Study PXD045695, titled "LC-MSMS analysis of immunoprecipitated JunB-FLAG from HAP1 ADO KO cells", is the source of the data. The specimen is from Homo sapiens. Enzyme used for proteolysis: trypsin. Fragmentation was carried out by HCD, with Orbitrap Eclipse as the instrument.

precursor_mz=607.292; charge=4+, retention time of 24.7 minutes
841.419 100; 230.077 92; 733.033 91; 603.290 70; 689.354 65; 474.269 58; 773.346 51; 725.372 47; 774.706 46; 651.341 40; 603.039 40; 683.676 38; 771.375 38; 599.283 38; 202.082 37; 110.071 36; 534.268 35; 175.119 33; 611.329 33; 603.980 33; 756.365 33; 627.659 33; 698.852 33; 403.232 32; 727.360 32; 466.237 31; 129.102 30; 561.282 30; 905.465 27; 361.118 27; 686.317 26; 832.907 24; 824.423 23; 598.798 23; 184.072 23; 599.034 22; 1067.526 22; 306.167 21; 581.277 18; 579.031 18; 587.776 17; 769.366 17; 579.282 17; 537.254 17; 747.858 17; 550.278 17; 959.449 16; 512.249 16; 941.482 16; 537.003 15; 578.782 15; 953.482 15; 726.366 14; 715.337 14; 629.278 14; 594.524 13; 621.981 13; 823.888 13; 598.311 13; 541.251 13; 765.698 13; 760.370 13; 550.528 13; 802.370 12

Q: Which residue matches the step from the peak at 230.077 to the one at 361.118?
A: The gap is 131.041, which matches methionine (M), residue mass 131.040.

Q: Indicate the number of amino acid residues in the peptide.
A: Its length is 22 residues.

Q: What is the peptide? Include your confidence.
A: NDMNAAKGLDSNKNEVNHAIDR, 99%

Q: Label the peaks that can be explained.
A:
- y1, 175.119
- y3, 403.232
- y4, 474.269
- y5, 611.329
- y5²⁺, 306.167
- y6, 725.372
- y8, 953.482
- y9, 1067.526
- y9²⁺, 534.268
- y10²⁺, 598.311
- y12²⁺, 698.852
- y12³⁺, 466.237
- y13²⁺, 756.365
- y15²⁺, 841.419
- y15³⁺, 561.282
- y16²⁺, 905.465
- y16³⁺, 603.980
- y17³⁺, 627.659
- y18³⁺, 651.341
- y19³⁺, 689.354
- y20³⁺, 733.033
- y21³⁺, 771.375
- y21⁴⁺, 578.782
- b2, 230.077
- b3, 361.118
- y13-NH3²⁺, 747.858
- y15-NH3²⁺, 832.907
- a2, 202.082
- precursor-NH3⁴⁺, 603.039
- Imm-H, 110.071
- y21⁴⁺ isotope, 579.031
- y21⁴⁺ 2nd isotope, 579.282
- precursor-NH3⁴⁺ isotope, 603.290
Likely co-fragmented peptide: HGAVC(cam)HTGAPDATLHTVHPDSVSSSYSSR/5 at m/z 607.48, with y4 512.249, y5 599.283, y6 686.317, y7 773.346, y9 959.449